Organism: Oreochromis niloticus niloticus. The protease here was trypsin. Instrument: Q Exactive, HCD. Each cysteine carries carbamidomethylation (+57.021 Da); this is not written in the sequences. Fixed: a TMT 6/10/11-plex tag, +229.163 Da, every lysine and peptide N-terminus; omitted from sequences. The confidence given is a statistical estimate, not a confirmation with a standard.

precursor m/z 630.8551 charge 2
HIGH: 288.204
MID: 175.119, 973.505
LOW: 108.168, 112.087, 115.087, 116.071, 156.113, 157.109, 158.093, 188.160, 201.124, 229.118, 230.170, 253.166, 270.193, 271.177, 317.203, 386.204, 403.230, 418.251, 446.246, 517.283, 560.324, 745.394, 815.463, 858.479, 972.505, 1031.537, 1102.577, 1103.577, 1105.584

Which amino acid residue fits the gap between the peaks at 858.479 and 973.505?
A residue mass of 115.027, that of aspartate (D), matches the observed gap of 115.026.

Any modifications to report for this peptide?
Modifications to report: none.

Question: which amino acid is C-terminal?
It is arginine (R).

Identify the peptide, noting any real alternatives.
SEADLLDIR, firm, 99%

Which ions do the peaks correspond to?
y1 (175.12) | y2 (288.20) | y3 (403.23) | y7 (815.46) | b1 (317.20) | b2 (446.25) | b3 (517.28) | b5 (745.39) | b6 (858.48) | b7 (973.51) | y1-H2O (157.11) | y1-NH3 (158.09) | y2-H2O (270.19) | y2-NH3 (271.18) | y3-NH3 (386.20) | a2 (418.25) | internal-DL-CO (201.12) | internal-DL (229.12) | Imm-R-NH3 (112.09) | cleaved tag (230.17)